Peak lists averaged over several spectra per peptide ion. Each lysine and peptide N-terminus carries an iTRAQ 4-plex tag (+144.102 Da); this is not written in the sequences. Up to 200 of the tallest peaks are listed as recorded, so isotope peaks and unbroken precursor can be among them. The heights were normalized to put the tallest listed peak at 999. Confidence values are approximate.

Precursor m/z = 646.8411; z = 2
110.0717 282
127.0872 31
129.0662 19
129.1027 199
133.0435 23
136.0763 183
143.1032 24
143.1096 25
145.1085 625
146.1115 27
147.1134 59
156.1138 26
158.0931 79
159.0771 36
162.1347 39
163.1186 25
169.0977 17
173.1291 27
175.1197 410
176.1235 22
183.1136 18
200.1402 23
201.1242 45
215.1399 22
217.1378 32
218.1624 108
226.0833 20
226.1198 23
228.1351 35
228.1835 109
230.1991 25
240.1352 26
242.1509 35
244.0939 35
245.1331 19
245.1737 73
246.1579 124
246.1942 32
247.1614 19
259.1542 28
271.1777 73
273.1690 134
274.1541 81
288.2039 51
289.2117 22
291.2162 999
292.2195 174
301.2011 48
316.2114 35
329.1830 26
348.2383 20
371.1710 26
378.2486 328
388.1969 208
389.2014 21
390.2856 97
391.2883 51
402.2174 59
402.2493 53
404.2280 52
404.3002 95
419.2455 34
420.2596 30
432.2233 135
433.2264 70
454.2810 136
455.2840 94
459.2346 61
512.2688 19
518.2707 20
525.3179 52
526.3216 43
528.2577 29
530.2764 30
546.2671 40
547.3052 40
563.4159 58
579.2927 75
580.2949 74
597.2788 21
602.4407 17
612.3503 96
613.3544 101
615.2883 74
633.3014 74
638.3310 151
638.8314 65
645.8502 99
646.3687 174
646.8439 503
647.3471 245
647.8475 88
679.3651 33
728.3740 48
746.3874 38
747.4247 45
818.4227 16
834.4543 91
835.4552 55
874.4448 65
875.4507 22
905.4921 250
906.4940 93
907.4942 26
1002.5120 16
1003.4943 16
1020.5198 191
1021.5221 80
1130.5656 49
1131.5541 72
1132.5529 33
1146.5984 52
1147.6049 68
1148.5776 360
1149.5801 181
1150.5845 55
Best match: QDASSIQMLR, probability 0.99
Chemical formula: C50[13C]3H93N16[15N]O18S; Cleavages seen: 9 of 9; Order not shown by the fragments: none
Peak assignments: 175.1197 y1, 288.2039 y2, 419.2455 y3, 547.3052 y4, 747.4247 y6, 834.4543 y7, 905.4921 y8, 1020.5198 y9, 273.1690 b1, 388.1969 b2, 459.2346 b3, 546.2671 b4, 633.3014 b5, 746.3874 b6, 874.4448 b7, 158.0931 y1-17, 271.1777 y2-17, 402.2174 y3-17, 530.2764 y4-17, 1002.5120 y9-18, 1003.4943 y9-17, 371.1710 b2-17, 528.2577 b4-18, 615.2883 b5-18, 728.3740 b6-18, 245.1737 a1, 518.2707 a4, 638.3310 prec-17^2, 646.8439 prec^2, 329.1830 int. SIQ, 145.1085 cleaved tag, 146.1115 cleaved tag isotope, 176.1235 y1 isotope, 289.2117 y2 isotope, 389.2014 b2 isotope, 638.8314 prec-17^2 isotope, 647.3471 prec^2 isotope, 647.8475 prec^2 2nd isotope, 835.4552 y7 isotope, 875.4507 b7 isotope, 906.4940 y8 isotope, 907.4942 y8 2nd isotope, 1021.5221 y9 isotope

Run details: Species: Plasmodium falciparum. Fragmentation used: HCD.